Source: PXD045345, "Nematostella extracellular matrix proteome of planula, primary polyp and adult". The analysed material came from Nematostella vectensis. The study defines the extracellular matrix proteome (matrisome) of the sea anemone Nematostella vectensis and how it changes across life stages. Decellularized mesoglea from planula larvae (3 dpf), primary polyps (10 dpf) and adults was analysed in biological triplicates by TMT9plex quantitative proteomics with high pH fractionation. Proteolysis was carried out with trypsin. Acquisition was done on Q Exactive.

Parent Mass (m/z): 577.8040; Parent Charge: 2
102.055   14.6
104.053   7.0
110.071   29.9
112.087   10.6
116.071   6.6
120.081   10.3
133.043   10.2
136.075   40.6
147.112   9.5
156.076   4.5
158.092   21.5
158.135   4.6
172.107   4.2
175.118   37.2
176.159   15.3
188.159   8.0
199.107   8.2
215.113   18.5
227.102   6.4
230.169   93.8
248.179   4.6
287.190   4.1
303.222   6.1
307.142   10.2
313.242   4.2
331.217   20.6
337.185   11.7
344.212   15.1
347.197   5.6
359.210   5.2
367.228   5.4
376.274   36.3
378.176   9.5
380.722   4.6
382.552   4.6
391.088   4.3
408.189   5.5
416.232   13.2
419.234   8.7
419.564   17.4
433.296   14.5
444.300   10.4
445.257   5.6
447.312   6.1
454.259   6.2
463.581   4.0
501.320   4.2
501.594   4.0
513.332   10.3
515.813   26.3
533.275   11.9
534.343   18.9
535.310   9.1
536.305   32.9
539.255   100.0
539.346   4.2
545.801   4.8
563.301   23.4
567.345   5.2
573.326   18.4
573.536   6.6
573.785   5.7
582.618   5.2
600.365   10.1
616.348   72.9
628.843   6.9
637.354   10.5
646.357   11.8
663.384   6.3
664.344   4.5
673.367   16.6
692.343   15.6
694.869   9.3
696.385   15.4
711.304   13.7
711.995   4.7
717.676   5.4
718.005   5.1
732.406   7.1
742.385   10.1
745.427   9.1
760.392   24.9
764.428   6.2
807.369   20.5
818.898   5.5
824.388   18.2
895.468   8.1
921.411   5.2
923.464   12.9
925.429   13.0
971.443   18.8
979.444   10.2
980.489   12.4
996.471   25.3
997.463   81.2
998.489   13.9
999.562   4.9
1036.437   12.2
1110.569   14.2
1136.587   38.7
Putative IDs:
#1 [+229.1629]-TLGN[+0.9840]GSYGR - very high
Modified residues: a TMT 6/10/11-plex tag on the N-terminus and deamidation on N4; Matched intensity: 36%; Backbone bonds with an ion: 7 of 8; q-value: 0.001; Taxon: Nematostella vectensis; Precursor neutral mass: 1153.593 Da; Order not shown by the fragments: S6-Y7
Fragment annotation: {"112.087": "immonium R-NH3", "136.075": "immonium Y", "158.092": "y1-NH3", "175.118": "y1", "215.113": "y2-NH3", "230.169": "cleaved tag", "303.222": "a1", "331.217": "b1", "378.176": "y3-NH3", "444.300": "b2", "501.320": "b3", "539.255": "y5", "616.348": "b4", "673.367": "b5", "711.304": "y7", "742.385": "b6-H2O", "824.388": "y8", "895.468": "a7", "923.464": "b7", "980.489": "b8"}